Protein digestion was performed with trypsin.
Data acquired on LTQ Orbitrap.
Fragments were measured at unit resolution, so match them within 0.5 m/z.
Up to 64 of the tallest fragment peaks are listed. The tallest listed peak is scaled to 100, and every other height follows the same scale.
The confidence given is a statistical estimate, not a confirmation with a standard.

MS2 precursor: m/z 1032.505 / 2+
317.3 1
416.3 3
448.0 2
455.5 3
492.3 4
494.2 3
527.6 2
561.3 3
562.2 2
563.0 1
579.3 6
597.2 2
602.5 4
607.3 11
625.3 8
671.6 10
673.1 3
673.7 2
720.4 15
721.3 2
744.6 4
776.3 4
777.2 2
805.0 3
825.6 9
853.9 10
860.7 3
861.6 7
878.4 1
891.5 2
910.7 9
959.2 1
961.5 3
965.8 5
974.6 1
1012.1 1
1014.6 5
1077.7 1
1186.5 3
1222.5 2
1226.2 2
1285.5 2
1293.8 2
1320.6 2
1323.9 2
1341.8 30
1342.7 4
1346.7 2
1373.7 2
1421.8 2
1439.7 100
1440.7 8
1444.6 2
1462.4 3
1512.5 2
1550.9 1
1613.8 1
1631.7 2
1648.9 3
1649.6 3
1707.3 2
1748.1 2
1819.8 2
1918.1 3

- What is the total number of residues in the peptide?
  It contains 21 residues.

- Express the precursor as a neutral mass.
  2062.995 Da, which is the difference m/z − 1.00728 multiplied by 2.

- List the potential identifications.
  {"EDLGPLPGVT(+79.97)GGFAAGEVGLK": "99%"}

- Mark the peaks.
  y15: 1439.7
y15-H3PO4: 1341.8
y15++: 720.4
b6-H2O: 607.3
y18++: 853.9
y15-H3PO4++: 671.6
y17++: 825.6
y19++: 910.7
b6: 625.3
y15 isotope: 1440.7
y8: 744.6
y6: 602.5
y4: 416.3
y12: 1186.5
b10-H3PO4: 961.5
y18-H3PO4++: 805.0
b9-H2O: 860.7
b5-H2O: 494.2
b17: 1648.9
y13: 1285.5
a6: 597.2
b16-H3PO4: 1421.8
b13-H3PO4: 1222.5
y9: 891.5
b14-H3PO4: 1293.8
b13: 1320.6
y3: 317.3

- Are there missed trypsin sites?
  None were missed.

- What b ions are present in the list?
  b6, b13 and b17.

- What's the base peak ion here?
  m/z 1439.7 is identified as y15, representing the last 15 residues (PGVTGGFAAGEVGLK), charge 1+.

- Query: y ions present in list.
  y3, y4, y6, y8, y9, y12, y13, y15, y17, y18 and y19.